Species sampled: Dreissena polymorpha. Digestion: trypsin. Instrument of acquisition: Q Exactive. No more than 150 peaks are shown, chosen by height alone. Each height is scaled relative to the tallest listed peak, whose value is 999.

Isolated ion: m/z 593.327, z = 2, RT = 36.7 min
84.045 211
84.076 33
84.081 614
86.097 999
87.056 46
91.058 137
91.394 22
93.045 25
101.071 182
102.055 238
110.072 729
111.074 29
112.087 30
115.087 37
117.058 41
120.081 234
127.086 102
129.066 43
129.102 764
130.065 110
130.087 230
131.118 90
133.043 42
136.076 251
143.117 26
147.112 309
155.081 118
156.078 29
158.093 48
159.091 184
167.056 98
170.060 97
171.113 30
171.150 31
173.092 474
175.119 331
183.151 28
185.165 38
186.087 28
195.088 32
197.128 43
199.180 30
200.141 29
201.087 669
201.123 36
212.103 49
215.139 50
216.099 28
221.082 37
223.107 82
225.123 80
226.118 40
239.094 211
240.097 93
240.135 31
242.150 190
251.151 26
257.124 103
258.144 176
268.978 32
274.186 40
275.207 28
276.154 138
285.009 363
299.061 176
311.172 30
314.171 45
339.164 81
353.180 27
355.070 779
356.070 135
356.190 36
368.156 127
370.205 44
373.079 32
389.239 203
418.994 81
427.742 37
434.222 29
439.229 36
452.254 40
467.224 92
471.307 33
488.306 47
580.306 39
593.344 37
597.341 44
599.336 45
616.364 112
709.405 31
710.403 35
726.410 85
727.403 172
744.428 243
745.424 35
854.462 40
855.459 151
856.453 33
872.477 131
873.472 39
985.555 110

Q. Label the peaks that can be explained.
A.
m/z 147.112: y_1 +K
m/z 276.154: y_2 +E
m/z 389.239: y_3 +L
m/z 488.306: y_4 +V
m/z 616.364: y_5 +Q
m/z 744.428: y_6 +Q
m/z 872.477: y_7 +Q
m/z 985.555: y_8 +L
m/z 201.087: b_2 +AE
m/z 314.171: b_3 +L
m/z 129.102: y_1-H2O
m/z 130.087: y_1-NH3
m/z 258.144: y_2-H2O
m/z 599.336: y_5-NH3
m/z 726.410: y_6-H2O
m/z 727.403: y_6-NH3
m/z 854.462: y_7-H2O
m/z 855.459: y_7-NH3
m/z 427.742: y_7-H2O^2
m/z 173.092: a_2
m/z 356.190: int. QQV
m/z 370.205: int. LQQ
m/z 84.045: imm. E-H2O
m/z 84.081: imm. K-NH3
m/z 86.097: imm. L/I
m/z 101.071: imm. Q
m/z 102.055: imm. E

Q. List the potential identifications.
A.
* AELQQQVLEK: 99%

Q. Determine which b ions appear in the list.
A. b2 and b3.

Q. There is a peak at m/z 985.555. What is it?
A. The peak at m/z 985.555 comes from y_8, that is, the last 8 residues (LQQQVLEK), charge 1+.

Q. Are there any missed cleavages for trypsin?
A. None.